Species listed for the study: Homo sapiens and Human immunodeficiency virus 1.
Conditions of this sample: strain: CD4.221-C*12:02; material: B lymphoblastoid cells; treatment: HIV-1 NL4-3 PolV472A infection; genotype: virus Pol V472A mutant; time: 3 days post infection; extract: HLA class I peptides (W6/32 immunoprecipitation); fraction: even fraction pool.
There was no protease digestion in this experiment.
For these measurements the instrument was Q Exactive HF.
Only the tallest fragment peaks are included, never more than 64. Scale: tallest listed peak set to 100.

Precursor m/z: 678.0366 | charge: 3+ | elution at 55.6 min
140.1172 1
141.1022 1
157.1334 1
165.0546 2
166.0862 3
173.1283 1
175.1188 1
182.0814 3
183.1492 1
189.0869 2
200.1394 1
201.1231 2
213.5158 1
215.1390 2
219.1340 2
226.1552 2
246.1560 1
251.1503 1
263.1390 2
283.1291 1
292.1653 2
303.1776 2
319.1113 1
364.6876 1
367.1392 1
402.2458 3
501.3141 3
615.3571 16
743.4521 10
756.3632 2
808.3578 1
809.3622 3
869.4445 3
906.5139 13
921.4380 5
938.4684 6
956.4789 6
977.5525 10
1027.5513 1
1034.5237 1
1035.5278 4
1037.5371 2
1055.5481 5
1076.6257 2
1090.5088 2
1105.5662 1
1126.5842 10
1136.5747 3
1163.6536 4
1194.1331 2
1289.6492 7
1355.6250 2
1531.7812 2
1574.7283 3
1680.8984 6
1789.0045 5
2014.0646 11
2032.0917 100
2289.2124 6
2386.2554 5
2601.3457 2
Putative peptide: NEERNLLSVAYKNVVGAR 0.99
Modified residues: none | Calculated mass: 2031.0861 Da | Precursor mass error: +0.9 ppm | Matched intensity: 70% | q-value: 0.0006 | Neutral mass: 2031.088 Da | Residues the ladder does not order: N1-E2, E3-L6
Assigned peaks: y1 175.1188, y2 246.1560, y3 303.1776, y4 402.2458, y5 501.3141, y6 615.3571, y7 743.4521, y8 906.5139, y9 977.5525, y10 1076.6257, y11 1163.6536, y16 1789.0045, b6 756.3632, b7 869.4445, b8 956.4789, b9 1055.5481, b10 1126.5842, b11 1289.6492, b13 1531.7812, b8-H2O 938.4684, b9-H2O 1037.5371, a9 1027.5513, p 2032.0917